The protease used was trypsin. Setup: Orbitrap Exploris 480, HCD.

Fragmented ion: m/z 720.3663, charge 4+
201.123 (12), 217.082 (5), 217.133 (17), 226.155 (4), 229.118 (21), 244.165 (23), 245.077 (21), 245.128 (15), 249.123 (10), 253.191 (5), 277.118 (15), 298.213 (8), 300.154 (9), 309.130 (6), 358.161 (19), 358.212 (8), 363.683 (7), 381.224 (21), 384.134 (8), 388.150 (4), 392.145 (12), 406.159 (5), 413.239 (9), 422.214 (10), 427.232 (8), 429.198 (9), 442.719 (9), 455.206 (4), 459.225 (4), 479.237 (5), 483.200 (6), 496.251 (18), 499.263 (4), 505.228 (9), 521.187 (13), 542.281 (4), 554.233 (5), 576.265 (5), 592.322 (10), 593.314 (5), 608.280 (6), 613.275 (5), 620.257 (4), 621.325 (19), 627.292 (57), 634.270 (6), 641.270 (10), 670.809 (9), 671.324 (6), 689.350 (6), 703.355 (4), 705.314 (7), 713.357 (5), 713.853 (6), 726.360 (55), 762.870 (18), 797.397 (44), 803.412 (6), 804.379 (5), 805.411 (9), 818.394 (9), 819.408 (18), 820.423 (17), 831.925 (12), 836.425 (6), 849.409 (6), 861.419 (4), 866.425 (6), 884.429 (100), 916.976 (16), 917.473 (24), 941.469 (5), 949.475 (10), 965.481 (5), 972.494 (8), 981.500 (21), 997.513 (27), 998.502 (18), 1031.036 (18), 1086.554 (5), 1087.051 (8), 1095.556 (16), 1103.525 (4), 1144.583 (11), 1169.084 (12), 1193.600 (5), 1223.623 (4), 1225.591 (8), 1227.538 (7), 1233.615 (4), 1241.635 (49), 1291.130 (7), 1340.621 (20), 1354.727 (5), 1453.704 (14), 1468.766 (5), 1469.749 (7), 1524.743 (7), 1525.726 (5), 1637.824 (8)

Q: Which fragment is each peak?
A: int LS (201.123); int DE-CO (217.082); int PF-CO (217.133); y2-H2O (226.155); int LD (229.118); y2 (244.165); int DE (245.077); int PF (245.128); int EF-CO (249.123); int EF (277.118); b3 (298.213); int ALD (300.154); int GHN (309.130); int LDE (358.161); int LPF (358.212); y6++ (363.683); y3 (381.224); int MDH (384.134); int EFE-H2O (388.150); int DEF (392.145); int EFE (406.159); b4 (413.239); int IGHN (422.214); int ALDE (429.198); y8++ (442.719); int VMDH (483.200); y4 (496.251); y9++ (499.263); int LDEF (505.228); int DEFE (521.187); b5 (542.281); y11++ (621.325); y5 (627.292); b6 (689.350); y6 (726.360); b14++ (762.870); y7 (797.397); y14++ (803.412); b7 (818.394); b15++ (819.408); y15++ (831.925); y8-H2O (866.425); y8 (884.429); y17++ (916.976); y17++ iso1 (917.473); b17++ (941.469); y18-H2O++ (972.494); y18++ (981.500); y9 (997.513); y19++ (1031.036); y20-H2O++ (1086.554); y20-NH3++ (1087.051); y20++ (1095.556); b10 (1103.525); y10 (1144.583); y21++ (1169.084); y11-H2O (1223.623); y22++ (1233.615); y11 (1241.635); y23++ (1291.130); y12 (1354.727); y13 (1468.766); b14 (1524.743); b15 (1637.824)

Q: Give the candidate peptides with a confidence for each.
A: LALDEFEVEGIGHNLPFLSAVMDHPK
Reliability: very strong, 99%

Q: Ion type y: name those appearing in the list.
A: y2, y3, y4, y5, y6, y7, y8, y9, y10, y11, y12, y13, y14, y15, y17, y18, y19, y20, y21, y22 and y23.

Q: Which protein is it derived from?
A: propionyl-CoA carboxylase (Pden_3684, A1B8A7), residues 430 to 455.

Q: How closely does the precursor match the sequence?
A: m/z (calc) = 720.3666; error = -0.4 ppm.